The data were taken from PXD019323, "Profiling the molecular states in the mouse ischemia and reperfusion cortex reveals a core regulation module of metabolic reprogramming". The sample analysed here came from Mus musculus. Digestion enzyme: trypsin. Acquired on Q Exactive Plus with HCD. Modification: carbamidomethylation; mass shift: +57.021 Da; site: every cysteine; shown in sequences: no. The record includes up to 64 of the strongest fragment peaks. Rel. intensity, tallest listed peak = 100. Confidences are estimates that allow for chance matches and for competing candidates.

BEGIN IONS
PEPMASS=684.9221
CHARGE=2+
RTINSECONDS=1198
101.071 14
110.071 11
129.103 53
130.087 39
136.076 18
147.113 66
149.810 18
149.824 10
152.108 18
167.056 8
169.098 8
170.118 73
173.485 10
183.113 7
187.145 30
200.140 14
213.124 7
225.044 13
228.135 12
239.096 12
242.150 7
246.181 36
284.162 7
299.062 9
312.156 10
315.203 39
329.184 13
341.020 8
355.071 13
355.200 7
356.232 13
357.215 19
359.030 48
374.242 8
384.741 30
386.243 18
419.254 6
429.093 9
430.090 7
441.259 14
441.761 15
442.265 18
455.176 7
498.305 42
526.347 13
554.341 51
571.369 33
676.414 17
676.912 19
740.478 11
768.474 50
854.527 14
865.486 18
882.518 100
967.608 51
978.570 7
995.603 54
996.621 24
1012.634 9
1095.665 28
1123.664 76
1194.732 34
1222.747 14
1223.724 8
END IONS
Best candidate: RVNALK(+86.04)NLQVK - 0.90
Mass error: +3.5 ppm | Share of listed intensity explained: 62% | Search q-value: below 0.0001 | From protein: Nucleosome assembly protein 1-like 1 (Nap1l1, P28656) | Position in protein: 77-87 | Taxon: Mus musculus | Order taken from the database: R1-A4
Ion assignments: 101.071 = immonium Q | 129.103 = y1-H2O | 130.087 = y1-NH3 | 147.113 = y1 | 200.140 = NL-CO internal | 228.135 = NL internal | 242.150 = LQ internal | 246.181 = y2 | 329.184 = K(+86.04)N internal | 356.232 = y3-H2O | 357.215 = y3-NH3 | 374.242 = y3 | 384.741 = b6^2+ | 441.259 = b4 | 441.761 = b7^2+ | 442.265 = LK(+86.04)N internal | 498.305 = b8^2+ | 526.347 = a5 | 554.341 = b5 | 676.414 = p-NH3^2+ | 676.912 = p-NH3^2+ iso1 | 740.478 = a6 | 768.474 = b6 | 854.527 = a7 | 865.486 = b7-NH3 | 882.518 = b7 | 967.608 = a8 | 978.570 = b8-NH3 | 995.603 = b8 | 1095.665 = a9 | 1123.664 = b9